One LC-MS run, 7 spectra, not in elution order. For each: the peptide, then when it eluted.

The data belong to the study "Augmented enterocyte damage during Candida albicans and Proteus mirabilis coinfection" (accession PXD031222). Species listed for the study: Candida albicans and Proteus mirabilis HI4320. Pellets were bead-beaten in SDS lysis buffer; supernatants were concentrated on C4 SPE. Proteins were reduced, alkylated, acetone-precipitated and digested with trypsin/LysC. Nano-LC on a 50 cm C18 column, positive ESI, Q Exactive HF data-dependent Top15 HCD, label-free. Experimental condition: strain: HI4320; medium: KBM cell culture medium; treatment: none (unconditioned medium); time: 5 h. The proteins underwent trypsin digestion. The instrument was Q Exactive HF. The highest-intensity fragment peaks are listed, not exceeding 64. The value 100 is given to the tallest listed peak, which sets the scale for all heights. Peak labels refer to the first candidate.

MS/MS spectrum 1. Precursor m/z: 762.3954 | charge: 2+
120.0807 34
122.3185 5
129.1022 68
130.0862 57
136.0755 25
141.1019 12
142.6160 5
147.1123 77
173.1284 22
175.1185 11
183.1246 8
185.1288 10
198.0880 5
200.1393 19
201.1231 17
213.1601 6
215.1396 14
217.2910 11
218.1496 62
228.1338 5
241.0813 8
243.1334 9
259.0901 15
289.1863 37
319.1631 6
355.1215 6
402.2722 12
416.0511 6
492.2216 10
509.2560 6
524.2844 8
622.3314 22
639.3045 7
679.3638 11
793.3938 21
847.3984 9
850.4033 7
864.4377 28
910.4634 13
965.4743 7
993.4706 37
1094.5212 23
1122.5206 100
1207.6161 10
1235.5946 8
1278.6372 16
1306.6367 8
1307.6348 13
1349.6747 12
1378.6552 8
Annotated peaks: y1 +K = 147.1123, y2 +A = 218.1496, y3 +A = 289.1863, y4 +I = 402.2722, b1 +[+26.0157]-R = 183.1246, b3 +YY = 509.2560, b4 +L = 622.3314, b5 +G = 679.3638, b6 +N = 793.3938, b7 +A = 864.4377, b8 +E = 993.4706, b9 +E = 1122.5206, b10 +I = 1235.5946, b11 +A = 1306.6367, y1-H2O = 129.1022, y1-NH3 = 130.0862, y2-H2O = 200.1393, y2-NH3 = 201.1231, b3-NH3 = 492.2216, b7-NH3 = 847.3984, a9 = 1094.5212, a10 = 1207.6161, a11 = 1278.6372, int(IA) = 185.1288, int(EI-CO) = 215.1396, int(EE-H2O) = 241.0813, int(EI) = 243.1334, int(EE) = 259.0901, imm Y = 136.0755
Peptide call: [+26.0157]-RYYLGNAEEIAAK
P(correct): 85%
Alternative assignments: something else (confidence 15%)
Retention time: 80.0 min

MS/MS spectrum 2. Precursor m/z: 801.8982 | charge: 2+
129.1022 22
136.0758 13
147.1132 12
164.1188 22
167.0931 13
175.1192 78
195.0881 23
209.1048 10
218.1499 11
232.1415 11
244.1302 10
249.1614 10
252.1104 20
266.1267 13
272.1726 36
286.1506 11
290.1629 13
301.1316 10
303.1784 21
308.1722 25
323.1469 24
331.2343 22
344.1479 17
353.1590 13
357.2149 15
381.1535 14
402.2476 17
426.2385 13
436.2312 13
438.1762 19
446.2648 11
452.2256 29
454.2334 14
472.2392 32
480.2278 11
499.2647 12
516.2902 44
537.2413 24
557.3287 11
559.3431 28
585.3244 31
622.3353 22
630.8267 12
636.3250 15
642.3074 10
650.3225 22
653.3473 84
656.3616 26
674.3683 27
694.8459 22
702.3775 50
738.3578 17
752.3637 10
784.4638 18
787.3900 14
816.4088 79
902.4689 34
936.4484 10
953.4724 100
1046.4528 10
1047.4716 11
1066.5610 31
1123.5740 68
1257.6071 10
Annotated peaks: y1 +R = 175.1192, y2 +Q = 303.1784, y3 +V = 402.2476, y4 +N = 516.2902, y5 +H = 653.3473, y6 +Y = 816.4088, y7 +H = 953.4724, y8 +L = 1066.5610, y9 +G = 1123.5740, y10²⁺ +H = 630.8267, y12²⁺ +AG = 694.8459, y13²⁺ +N[+0.9840] = 752.3637, b5 = 480.2278, b6 +G = 537.2413, b7 +L = 650.3225, b8 +H = 787.3900, y2-NH3 = 286.1506, y4-NH3 = 499.2647, y5-NH3 = 636.3250, y7-NH3 = 936.4484, b12-NH3²⁺ = 642.3074, a5 = 452.2256, a7 = 622.3353, int(GH-CO) = 167.0931, int(GH) = 195.0881, int(HN) = 252.1104, int(AGH) = 266.1267, int(HY) = 301.1316, int(HGL) = 308.1722, int(AGHG) = 323.1469, int(N[+0.9840]AGH) = 381.1535, imm Y = 136.0758
Peptide call: VN[+0.9840]AGHGLHYHNVQR
P(correct): 99%
Retention time: 19.6 min

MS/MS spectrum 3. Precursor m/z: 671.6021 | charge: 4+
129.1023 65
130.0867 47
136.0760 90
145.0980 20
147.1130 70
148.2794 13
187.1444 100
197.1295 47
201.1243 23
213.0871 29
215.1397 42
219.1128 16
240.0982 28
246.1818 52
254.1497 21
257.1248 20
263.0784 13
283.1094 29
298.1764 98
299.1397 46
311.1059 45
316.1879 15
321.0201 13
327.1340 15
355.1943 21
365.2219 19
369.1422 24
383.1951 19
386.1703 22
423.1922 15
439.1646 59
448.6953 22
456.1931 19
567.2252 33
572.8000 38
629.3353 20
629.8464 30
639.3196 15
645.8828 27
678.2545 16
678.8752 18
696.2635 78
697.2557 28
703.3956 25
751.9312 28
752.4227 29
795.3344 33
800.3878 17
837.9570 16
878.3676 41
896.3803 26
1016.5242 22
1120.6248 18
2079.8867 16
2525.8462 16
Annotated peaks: y1 +K = 147.1130, y2 +V = 246.1818, y12²⁺ = 645.8828, y13²⁺ +N[+0.9840] = 703.3956, y14²⁺ +P = 751.9312, y16²⁺ +TA = 837.9570, b2 +M[+15.9949]Y = 311.1059, b3 +Q = 439.1646, b4 +Q = 567.2252, b5 +E = 696.2635, b6 +V = 795.3344, b7 +T = 896.3803, y1-H2O = 129.1023, y1-NH3 = 130.0867, b5-H2O = 678.2545, b7-H2O = 878.3676, a2 = 283.1094, int(TI-CO) = 187.1444, int(TI-H2O) = 197.1295, int(VT) = 201.1243, int(PN[+0.9840]) = 213.0871, int(TI) = 215.1397, int(QQ) = 257.1248, int(TIT-H2O) = 298.1764, int(TIT) = 316.1879, int(PN[+0.9840]GL) = 383.1951, imm Y = 136.0760
Peptide call: M[+15.9949]YQQEVTITAPN[+0.9840]GLHTRPAAQLVK
P(correct): 98%
Retention time: 83.4 min

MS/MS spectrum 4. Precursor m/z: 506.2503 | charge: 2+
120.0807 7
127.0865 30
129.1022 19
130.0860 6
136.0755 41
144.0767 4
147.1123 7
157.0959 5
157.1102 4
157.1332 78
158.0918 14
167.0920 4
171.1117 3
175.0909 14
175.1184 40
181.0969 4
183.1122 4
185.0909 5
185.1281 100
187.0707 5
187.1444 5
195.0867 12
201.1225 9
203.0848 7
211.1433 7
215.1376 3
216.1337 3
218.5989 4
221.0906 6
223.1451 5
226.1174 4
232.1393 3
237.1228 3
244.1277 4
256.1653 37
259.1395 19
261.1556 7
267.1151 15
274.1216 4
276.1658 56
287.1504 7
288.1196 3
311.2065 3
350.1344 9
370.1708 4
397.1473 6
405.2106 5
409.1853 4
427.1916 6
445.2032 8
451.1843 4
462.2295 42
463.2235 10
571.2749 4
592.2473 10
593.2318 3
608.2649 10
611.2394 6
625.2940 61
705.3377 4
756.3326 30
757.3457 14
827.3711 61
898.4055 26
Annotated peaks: y1 +R = 175.1184, y2 +T = 276.1658, y3 +E = 405.2106, y4 +G = 462.2295, y5 +Y = 625.2940, y6 +M = 756.3326, y7 +A = 827.3711, y8 +A = 898.4055, b2 +LA = 185.1281, b3 +A = 256.1653, y1-NH3 = 158.0918, y2-NH3 = 259.1395, y4-NH3 = 445.2032, y5-NH3 = 608.2649, a2 = 157.1332, int(AM-CO) = 175.0909, int(GE) = 187.0707, int(AM) = 203.0848, int(YG) = 221.0906, int(AAM) = 274.1216, int(GET) = 288.1196, int(YGE) = 350.1344, int(YGET) = 451.1843, imm Y = 136.0755
Peptide call: LAAMYGETR
P(correct): 99%
Retention time: 27.6 min

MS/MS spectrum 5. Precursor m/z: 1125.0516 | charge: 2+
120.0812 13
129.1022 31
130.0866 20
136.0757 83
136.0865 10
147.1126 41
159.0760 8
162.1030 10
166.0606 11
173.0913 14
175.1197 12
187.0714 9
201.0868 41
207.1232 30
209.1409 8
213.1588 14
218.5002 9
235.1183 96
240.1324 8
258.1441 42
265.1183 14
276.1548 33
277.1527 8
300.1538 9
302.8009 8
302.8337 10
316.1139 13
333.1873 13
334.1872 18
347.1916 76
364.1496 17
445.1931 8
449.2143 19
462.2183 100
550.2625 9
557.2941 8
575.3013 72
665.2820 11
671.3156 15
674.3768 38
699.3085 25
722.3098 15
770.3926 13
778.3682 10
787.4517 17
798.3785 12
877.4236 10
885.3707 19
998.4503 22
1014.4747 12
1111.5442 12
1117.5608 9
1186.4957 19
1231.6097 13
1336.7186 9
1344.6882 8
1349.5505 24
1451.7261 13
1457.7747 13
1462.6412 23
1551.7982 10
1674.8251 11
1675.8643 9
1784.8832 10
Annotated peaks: y1 +K = 147.1126, y2 +E = 276.1548, y3 +A = 347.1916, y4 +N[+0.9840] = 462.2183, y5 +L = 575.3013, y6 +V = 674.3768, y7 +I = 787.4517, y13 = 1451.7261, y16 +PHV = 1784.8832, b2 +AE = 201.0868, b3 +Y = 364.1496, b6 +TPH = 699.3085, b7 +V = 798.3785, b11 = 1186.4957, b12 +Y = 1349.5505, b13 +I = 1462.6412, y1-H2O = 129.1022, y1-NH3 = 130.0866, y2-H2O = 258.1441, y4-NH3 = 445.1931, y5-H2O = 557.2941, a2 = 173.0913, a6 = 671.3156, int(TG) = 159.0760, int(N[+0.9840]A) = 187.0714, int(PH-CO) = 207.1232, int(IV) = 213.1588, int(PH) = 235.1183, int(YT) = 265.1183, int(YI) = 277.1527, int(LN[+0.9840]A) = 300.1538, int(N[+0.9840]AE) = 316.1139, int(PHV) = 334.1872, int(PHVD) = 449.2143, int(PHVDT) = 550.2625, imm Y = 136.0757
Peptide call: AEYTPHVDTGDYIIVLN[+0.9840]AEK
P(correct): 99%
Retention time: 130.8 min

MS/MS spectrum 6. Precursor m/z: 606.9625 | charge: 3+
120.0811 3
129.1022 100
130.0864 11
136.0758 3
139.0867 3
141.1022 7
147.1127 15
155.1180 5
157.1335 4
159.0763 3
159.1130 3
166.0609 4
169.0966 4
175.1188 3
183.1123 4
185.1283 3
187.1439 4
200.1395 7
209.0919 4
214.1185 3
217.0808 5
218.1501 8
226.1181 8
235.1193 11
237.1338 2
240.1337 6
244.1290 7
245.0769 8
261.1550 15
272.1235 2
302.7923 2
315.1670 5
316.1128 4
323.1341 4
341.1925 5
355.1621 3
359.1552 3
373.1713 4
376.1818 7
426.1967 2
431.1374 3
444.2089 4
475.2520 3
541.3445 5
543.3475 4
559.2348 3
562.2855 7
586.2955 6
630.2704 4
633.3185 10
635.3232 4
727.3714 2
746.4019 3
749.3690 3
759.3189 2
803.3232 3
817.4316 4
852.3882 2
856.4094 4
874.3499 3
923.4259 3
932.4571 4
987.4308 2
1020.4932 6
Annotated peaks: y1 +K = 147.1127, y2 +N = 261.1550, y3 +N[+0.9840] = 376.1818, y4 +V = 475.2520, y5 +S = 562.2855, y6 +A = 633.3185, y7 +I = 746.4019, y8 +A = 817.4316, y9 +D = 932.4571, b2 +AK = 200.1395, b3 +D = 315.1670, b4 +E = 444.2089, b6 +AD = 630.2704, b7 +E = 759.3189, y1-H2O = 129.1022, y1-NH3 = 130.0864, y2-NH3 = 244.1290, y3-NH3 = 359.1552, y11-H2O²⁺ = 586.2955, b2-NH3 = 183.1123, b4-H2O = 426.1967, int(DEA) = 316.1128, int(KDE-H2O) = 355.1621, int(KDE) = 373.1713, int(DEAD) = 431.1374
Peptide call: AKDEADEKDAIASVN[+0.9840]NK
P(correct): 98%
Retention time: 21.4 min

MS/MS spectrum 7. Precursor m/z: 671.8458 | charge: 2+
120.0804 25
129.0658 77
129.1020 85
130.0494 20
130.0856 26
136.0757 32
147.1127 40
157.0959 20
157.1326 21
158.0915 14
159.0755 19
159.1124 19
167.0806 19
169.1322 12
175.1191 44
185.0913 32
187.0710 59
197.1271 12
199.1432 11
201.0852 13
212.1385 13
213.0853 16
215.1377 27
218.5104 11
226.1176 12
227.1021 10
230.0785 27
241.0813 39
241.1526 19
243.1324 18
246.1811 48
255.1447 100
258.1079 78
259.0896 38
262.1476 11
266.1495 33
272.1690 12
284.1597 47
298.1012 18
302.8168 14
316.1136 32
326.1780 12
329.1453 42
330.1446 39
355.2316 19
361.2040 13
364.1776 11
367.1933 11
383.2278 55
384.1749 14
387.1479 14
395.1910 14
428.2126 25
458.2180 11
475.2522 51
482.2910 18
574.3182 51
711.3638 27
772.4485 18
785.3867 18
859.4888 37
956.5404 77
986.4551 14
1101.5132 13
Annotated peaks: y1 +K = 147.1127, y2 +V = 246.1811, y3 +D = 361.2040, y4 +N = 475.2522, y5 +V = 574.3182, y7 +VV = 772.4485, y8 +S = 859.4888, y9 +P = 956.5404, b2 +AG = 129.0658, b3 +E = 258.1079, b4 +E = 387.1479, y1-H2O = 129.1020, y1-NH3 = 130.0856, int(PSV-H2O) = 266.1495, int(PSV) = 284.1597, int(GEE-H2O) = 298.1012, int(GEE) = 316.1136, int(VND) = 329.1453, int(PSVV) = 383.2278, int(VVND) = 428.2126
Peptide call: AGEEPSVVVNDVK
P(correct): 99%
Retention time: 40.3 min